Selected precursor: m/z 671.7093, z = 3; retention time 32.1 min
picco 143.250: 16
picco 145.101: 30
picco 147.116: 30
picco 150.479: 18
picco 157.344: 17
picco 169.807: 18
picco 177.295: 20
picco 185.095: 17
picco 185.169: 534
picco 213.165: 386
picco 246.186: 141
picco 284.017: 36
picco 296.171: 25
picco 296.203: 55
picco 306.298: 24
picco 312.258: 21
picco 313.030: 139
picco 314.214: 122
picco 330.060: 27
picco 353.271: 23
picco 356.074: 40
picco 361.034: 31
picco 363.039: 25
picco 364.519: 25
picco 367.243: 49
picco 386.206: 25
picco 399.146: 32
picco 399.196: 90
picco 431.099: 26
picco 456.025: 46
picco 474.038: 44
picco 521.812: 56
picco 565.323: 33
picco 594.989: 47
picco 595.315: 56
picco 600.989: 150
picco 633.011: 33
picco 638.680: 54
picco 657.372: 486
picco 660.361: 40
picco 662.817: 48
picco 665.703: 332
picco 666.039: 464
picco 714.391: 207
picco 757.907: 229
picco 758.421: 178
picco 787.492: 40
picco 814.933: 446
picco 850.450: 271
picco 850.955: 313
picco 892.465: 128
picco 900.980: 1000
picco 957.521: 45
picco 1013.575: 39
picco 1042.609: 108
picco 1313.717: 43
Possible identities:
1. VLTANSNPSSPSAAKRRRT [0.99]
Modified residues: none; Molecular formula: C82H145N31O28; Precursor error: +9.2 ppm; Taxon: Homo sapiens; Observed mass: 2012.106 Da; Stretches of unproven order: P8-S9, P11-A13, A14-T19
Identified fragments: y6 (787.492) | y9 (1042.609) | y9++ (521.812) | y10++ (565.323) | y12 (1313.717) | y12++ (657.372) | y13++ (714.391) | y14++ (757.907) | y15++ (814.933) | y16++ (850.450) | y17++ (900.980) | y18++ (957.521) | y18+++ (638.680) | y17-NH3++ (892.465) | b3-H2O (296.203) | precursor-H2O+++ (665.703) | precursor-NH3+++ (666.039) | y16++ isotope (850.955)

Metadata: Sample species: Homo sapiens. Ion dissociation was performed by HCD.